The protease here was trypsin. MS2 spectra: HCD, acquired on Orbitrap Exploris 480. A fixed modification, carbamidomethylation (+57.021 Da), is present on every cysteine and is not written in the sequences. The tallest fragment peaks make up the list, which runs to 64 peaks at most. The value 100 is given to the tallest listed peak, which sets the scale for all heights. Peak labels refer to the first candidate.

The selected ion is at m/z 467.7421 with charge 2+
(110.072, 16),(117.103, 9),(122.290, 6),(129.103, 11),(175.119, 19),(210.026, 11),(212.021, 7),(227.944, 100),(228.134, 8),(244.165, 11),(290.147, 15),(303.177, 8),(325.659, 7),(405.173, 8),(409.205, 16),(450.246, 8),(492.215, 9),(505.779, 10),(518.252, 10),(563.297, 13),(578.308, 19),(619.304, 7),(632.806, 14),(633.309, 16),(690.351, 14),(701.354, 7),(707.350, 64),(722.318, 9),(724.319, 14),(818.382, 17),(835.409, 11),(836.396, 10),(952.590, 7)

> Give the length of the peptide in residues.
Its length is 7 residues.

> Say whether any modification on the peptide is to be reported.
None.

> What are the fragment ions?
175.119 [y(1)+], 228.134 [b(2)+], 303.177 [y(2)+], 409.205 [y(6)-H2O++], 450.246 [y(3)+], 578.308 [y(4)+], 707.350 [y(5)+], 818.382 [y(6)-NH3+], 835.409 [y(6)+]

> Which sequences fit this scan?
1) VQEQFQR - 99%

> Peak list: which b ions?
b2.